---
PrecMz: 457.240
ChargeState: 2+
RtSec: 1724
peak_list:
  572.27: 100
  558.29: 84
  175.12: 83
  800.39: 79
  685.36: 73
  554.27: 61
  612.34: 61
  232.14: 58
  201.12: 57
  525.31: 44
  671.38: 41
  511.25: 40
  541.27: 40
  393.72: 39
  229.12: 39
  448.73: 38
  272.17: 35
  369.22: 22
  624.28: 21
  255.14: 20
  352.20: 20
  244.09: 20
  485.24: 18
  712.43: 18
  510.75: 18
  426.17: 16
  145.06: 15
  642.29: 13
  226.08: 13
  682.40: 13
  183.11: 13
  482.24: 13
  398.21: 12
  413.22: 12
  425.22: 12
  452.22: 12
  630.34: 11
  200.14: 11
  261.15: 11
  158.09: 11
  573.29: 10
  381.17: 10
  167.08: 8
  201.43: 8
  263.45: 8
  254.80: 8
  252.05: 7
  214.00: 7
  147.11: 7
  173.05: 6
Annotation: 572.27 y5; 800.39 y7; 685.36 y6; 554.27 y5-H2O; 201.12 a2; 229.12 b2; 448.73 parent-NH3^2; 485.24 y4; 426.17 int. SSHN; 398.21 y3; 261.15 y2; 147.11 y1
Proposed peptides:
1) LDISSHNK | secure
Molecular formula: C38H64N12O14
Bond coverage: 7 of 7
Measured neutral mass: 912.465 Da

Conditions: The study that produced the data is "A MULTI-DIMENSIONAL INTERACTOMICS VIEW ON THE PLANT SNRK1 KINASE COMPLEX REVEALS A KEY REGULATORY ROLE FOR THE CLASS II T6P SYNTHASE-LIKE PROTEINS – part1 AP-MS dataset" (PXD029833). In terms of species, the sample is from Arabidopsis thaliana. GSrhino tag affinity purification on IgG magnetic beads from total protein extracts (some with DSP cross-linking or digitonin, or TAP), on-bead or in-solution Trypsin/Lys-C digestion, label-free LC-MS/MS on LTQ Orbitrap Velos or Q Exactive. The peptides come from proteins digested with trypsin.